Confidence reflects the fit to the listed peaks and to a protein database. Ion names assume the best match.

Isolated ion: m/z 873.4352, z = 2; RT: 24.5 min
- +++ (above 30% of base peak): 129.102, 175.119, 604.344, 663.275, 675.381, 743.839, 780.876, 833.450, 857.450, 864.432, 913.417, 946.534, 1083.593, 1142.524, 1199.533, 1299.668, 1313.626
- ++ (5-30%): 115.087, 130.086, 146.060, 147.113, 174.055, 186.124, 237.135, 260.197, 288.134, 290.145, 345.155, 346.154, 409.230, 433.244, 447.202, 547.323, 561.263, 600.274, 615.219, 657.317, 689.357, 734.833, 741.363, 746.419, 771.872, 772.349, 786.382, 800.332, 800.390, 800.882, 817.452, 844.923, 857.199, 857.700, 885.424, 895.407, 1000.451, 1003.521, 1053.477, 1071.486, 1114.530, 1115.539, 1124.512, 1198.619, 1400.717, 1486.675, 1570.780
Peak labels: 147.11 (y1), 260.20 (y2), 547.32 (y4), 604.34 (y5), 675.38 (y6), 746.42 (y7), 833.45 (y8), 946.53 (y9), 1083.59 (y10), 1198.62 (y11), 1299.67 (y12), 1400.72 (y13), 780.88 (y14²⁺), 844.92 (y15²⁺), 186.12 (b2), 346.15 (b3), 447.20 (b4), 663.28 (b6), 800.33 (b7), 913.42 (b8), 1000.45 (b9), 1071.49 (b10), 1142.52 (b11), 600.27 (b12²⁺), 1486.68 (b14), 743.84 (b14²⁺), 129.10 (y1-H2O), 130.09 (y1-NH3), 433.24 (y3-NH3), 771.87 (y14-H2O²⁺), 895.41 (b8-H2O), 1053.48 (b10-H2O), 1124.51 (b11-H2O), 734.83 (b14-H2O²⁺), 885.42 (a8), 1114.53 (a11), 864.43 (p-H2O²⁺), 288.13 (int PW(+3.99)), 345.16 (int GPW(+3.99)), 1115.54 (a11 isotope)
Top hit: GKC(+57.02)TTDHISAAGPW(+3.99)LK
ID confidence: 90%
Lower-ranked matches: none found
Mods: carbamidomethylation on C3 and oxidation to kynurenine on W14
Elemental formula: C75H120N22O24S
Precursor mass error: -0.5 ppm
Explained intensity: 73%
Cleavages seen: 14 of 15
Species: Homo sapiens
Order taken from the database: P13-W14

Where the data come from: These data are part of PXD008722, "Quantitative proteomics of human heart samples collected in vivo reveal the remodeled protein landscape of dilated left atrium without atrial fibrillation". Taxon: Homo sapiens. Recorded for this sample: material: right atrium biopsy; clinical group: mitral valve regurgitation; fraction: 11. Protease for the digest: trypsin. Recorded with HCD fragmentation (instrument: Q Exactive).